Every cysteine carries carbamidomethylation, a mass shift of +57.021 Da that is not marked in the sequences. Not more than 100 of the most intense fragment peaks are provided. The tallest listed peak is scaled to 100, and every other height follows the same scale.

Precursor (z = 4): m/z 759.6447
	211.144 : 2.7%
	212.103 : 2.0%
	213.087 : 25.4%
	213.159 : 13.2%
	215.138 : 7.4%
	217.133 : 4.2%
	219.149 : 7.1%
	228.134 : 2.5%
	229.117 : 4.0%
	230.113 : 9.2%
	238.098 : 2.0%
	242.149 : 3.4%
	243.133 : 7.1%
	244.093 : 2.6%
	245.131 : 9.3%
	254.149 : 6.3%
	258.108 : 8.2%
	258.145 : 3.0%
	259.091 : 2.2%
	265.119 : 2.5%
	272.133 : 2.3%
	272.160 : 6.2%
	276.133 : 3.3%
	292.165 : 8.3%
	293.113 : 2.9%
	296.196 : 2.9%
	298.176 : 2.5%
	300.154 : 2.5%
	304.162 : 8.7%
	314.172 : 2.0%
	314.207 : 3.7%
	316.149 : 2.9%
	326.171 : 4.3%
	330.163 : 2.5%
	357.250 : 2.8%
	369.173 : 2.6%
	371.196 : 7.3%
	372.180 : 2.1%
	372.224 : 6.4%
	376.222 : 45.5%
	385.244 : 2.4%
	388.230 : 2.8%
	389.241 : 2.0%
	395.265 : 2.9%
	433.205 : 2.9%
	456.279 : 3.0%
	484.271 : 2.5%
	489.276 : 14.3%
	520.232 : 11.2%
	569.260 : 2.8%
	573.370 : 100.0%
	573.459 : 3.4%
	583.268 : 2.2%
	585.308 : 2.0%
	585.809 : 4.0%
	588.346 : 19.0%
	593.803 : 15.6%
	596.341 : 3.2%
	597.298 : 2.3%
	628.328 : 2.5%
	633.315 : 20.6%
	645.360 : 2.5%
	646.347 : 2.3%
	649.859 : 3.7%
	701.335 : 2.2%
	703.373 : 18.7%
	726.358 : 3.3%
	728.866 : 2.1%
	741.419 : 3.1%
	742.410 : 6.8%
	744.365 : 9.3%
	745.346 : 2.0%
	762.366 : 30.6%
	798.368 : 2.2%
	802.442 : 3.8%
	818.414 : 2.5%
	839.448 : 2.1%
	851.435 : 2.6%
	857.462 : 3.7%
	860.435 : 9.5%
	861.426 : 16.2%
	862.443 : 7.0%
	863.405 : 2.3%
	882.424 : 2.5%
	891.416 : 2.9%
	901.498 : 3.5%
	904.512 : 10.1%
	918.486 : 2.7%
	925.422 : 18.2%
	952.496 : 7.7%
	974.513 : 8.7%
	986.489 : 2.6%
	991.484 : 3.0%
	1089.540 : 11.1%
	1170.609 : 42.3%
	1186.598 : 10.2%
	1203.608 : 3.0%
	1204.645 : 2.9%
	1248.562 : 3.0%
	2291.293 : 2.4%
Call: VITVESDLFQALEEYKPGDVVDVTVNR (0.99)
Modifications: none
Elemental formula: C135H215N33O46
Calculated mass: 3034.5499 Da
Precursor error: -0.1 ppm
Intensity explained: 26%
Bond coverage: 14 of 26
Protein match: PDZ domain-containing protein (PTTT1_LOCUS6723, A0A8J9WZH8)
Position in protein: 395-421
Observed mass: 3034.550 Da
Stretches of unproven order: V1-I2, V4-L8, F9-Q10, E13-Y15, P17-D19, V25-R27
Fragment assignments:
y3 388.23
y4 489.28
y5 588.35
y6 703.37
y7 802.44
y8 901.50
y11 1170.61
y11++ 585.81
y12++ 649.86
y15++ 860.44
y17++ 952.50
b2 213.16
b3 314.21
b8 857.46
b11 1203.61
y2-NH3 272.13
y15-H2O++ 851.44
b3-H2O 296.20
b4-H2O 395.27
b7-H2O 726.36
b8-H2O 839.45
b11-NH3 1186.60
int ALE 314.17
int VES 316.15
int TVE 330.16
int GDVV 371.20
int PGDVVD 583.27

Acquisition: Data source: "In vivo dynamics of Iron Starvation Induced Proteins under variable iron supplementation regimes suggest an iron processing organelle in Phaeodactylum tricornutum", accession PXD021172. Species: Phaeodactylum tricornutum. Sample conditions: material: cells. Proteolytic enzyme: trypsin. The experiment used Q Exactive Plus as its mass spectrometer.